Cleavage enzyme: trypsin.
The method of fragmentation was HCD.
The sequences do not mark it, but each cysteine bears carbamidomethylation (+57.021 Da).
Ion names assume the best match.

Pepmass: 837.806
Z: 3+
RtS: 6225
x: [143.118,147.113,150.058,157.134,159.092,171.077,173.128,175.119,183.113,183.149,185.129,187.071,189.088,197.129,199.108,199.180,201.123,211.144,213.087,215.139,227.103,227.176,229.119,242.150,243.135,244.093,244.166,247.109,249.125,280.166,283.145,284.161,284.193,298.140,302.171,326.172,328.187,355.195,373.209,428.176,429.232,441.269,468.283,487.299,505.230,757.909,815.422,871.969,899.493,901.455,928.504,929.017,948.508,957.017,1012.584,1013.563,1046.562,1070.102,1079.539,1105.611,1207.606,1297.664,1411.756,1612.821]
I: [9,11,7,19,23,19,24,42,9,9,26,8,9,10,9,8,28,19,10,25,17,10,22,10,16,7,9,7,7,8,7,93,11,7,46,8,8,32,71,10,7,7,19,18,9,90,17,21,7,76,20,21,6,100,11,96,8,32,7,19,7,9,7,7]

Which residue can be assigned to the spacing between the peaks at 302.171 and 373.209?
A difference of 71.038 is observed; it matches alanine (A), residue mass 71.037.

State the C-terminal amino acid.
Arginine (R).

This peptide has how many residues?
The peptide is 24 residues long.

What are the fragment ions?
- y1, 175.119
- y4, 487.299
- y8, 901.455
- y14++, 757.909
- y15++, 815.422
- y16++, 871.969
- y17++, 928.504
- y18++, 957.017
- y19++, 1013.563
- y20++, 1070.102
- y21++, 1105.611
- b2, 189.088
- b3, 302.171
- b4, 373.209
- y12-NH3, 1297.664
- y15-NH3, 1612.821
- y18-NH3++, 948.508
- b2-H2O, 171.077
- b3-H2O, 284.161
- b4-H2O, 355.195
- b5-H2O, 468.283
- int(LA-CO), 157.134
- int(SL-CO), 173.128
- int(SL-H2O), 183.113
- int(IP-CO), 183.149
- int(LA), 185.129
- int(GE), 187.071
- int(TL-H2O), 197.129
- int(II-CO), 199.180
- int(SL), 201.123
- int(IP), 211.144
- int(TL), 215.139
- int(II), 227.176
- int(ID), 229.119
- int(IQ), 242.150
- int(EI), 243.135
- int(LIDS), 429.232

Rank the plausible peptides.
- STLAIIGLIDSLGSRIPMGEIQAR | secure

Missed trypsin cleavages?
The missed-cleavage count is 1, with no cut after R15.

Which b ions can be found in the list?
b2, b3 and b4.

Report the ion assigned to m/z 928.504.
The peak at m/z 928.504 is y17++: the last 17 residues (LIDSLGSRIPMGEIQAR), charge 2+.